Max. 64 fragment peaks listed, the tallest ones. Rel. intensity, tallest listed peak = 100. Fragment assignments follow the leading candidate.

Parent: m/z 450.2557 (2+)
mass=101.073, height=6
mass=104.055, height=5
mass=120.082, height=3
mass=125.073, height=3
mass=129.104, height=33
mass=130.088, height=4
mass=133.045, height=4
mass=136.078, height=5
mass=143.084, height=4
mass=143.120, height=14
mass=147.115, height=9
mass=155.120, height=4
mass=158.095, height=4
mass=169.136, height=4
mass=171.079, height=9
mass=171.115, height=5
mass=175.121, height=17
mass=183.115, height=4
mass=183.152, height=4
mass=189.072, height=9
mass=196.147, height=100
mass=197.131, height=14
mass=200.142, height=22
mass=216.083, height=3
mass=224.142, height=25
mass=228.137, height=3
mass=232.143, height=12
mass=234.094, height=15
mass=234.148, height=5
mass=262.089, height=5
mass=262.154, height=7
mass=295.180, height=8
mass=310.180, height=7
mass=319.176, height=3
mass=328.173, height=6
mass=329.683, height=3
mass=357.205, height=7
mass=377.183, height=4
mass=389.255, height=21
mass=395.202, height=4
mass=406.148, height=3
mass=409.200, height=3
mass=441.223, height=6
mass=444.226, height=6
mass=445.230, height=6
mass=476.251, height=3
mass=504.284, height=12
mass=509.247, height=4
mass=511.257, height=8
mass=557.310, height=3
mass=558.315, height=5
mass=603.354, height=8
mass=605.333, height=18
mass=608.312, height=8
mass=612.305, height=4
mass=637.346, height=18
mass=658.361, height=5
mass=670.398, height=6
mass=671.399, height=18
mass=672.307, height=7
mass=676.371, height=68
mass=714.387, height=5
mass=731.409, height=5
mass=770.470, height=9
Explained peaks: no ion series assigned
Peptide matches: unassigned

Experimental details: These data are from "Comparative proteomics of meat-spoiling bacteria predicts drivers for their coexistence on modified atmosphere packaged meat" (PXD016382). Conditions of this sample: material: bacterial cells; medium: meat simulation medium; time: exponential growth phase. The protease used was trypsin. Which instrument and fragmentation? Q Exactive HF-X and HCD.